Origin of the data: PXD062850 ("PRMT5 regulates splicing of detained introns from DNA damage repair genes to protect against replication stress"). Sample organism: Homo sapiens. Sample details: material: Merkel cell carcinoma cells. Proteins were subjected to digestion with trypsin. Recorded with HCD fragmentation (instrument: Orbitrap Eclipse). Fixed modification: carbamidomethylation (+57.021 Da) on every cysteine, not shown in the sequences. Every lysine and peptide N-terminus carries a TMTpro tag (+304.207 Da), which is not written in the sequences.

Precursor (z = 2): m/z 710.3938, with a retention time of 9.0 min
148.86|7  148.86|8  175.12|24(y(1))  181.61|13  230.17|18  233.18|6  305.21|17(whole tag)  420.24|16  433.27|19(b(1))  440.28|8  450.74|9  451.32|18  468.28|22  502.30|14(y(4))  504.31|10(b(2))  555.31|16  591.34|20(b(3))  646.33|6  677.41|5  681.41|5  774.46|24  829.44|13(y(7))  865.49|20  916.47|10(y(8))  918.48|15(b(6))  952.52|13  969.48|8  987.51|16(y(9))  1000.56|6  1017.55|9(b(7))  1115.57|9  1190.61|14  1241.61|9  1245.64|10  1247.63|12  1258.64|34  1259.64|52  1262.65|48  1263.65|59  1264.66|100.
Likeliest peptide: QASPTEVVER (confidence 90%)
Modifications: only the fixed ones; Elemental formula: C54[13C]7H103N15[15N]2O21; Monoisotopic mass: 1418.7690 Da; Error: +2.9 ppm; Intensity explained: 23%; Backbone bonds with an ion: 6 of 9; Source protein: Pumilio homolog 2 (PUM2, Q8TB72); Protein positions: 180-189; Residues whose order the peaks leave open: P4-E6, V8-E9